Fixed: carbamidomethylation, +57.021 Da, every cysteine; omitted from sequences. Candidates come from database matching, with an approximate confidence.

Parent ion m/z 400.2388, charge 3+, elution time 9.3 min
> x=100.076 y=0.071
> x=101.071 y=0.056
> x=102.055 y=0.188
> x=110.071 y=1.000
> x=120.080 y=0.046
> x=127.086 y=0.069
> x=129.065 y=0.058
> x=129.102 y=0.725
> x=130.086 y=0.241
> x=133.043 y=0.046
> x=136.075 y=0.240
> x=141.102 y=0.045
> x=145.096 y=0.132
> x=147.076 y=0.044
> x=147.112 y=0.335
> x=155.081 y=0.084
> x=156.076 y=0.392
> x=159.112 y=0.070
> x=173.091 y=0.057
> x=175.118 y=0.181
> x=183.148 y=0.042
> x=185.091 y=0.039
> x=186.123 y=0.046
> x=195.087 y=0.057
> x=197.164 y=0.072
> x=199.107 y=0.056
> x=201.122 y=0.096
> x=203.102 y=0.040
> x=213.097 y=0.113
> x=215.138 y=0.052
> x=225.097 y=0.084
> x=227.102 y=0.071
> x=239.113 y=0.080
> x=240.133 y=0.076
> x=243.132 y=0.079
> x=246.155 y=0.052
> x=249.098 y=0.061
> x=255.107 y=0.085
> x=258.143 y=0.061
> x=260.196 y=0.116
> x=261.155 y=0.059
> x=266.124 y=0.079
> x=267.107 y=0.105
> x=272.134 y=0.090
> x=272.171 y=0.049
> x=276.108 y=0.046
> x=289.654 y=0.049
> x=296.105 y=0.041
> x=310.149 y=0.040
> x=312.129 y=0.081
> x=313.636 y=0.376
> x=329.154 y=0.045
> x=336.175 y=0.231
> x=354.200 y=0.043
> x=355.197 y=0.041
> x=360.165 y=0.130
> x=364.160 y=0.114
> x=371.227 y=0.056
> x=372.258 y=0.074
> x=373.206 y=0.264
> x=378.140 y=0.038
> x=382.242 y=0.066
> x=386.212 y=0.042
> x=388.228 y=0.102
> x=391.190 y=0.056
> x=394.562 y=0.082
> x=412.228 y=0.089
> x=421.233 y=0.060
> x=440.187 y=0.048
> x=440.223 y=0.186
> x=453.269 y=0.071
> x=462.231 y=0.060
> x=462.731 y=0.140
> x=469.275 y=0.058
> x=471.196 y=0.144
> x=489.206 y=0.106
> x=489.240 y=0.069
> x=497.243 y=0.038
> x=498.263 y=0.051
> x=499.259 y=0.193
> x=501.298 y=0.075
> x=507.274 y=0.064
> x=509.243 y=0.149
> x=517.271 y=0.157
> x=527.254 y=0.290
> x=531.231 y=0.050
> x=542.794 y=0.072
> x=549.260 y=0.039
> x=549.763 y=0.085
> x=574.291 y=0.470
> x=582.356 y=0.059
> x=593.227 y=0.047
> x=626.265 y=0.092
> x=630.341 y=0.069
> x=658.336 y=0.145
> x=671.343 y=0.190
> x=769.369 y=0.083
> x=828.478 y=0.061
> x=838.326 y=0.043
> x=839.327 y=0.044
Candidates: {"KIEVVEKPEK": "85%", "something unlisted": "15%"}
Elemental formula: C54H95N13O17 | Theoretical neutral mass: 1197.6969 Da | Precursor mass error: -1.9 ppm | Intensity explained: 20% | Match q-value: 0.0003 | Protein: peptidylprolyl isomerase (LOC116294251, A0A6P8HPY9) | Residues: 27-36 | Precursor neutral mass: 1197.695 Da | Residues the ladder does not order: K1-E3, P8-E9
Annotation: 102.055 is immonium E | 129.102 is y1-H2O | 130.086 is y1-NH3 | 147.112 is y1 | 258.143 is y2-H2O | 354.200 is b3-NH3 | 355.197 is y3-H2O | 371.227 is b3 | 373.206 is y3 | 394.562 is p-NH3^3 | 453.269 is b4-NH3 | 501.298 is y4 | 630.341 is y5 | 828.478 is y7

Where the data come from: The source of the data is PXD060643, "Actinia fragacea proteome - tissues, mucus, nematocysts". The sample analysed here came from Actinia fragacea. The sample: extract: SDT buffer protein extract, trypsin digest. Proteolytic enzyme: trypsin. Fragmentation was carried out by HCD, with Q Exactive HF as the instrument.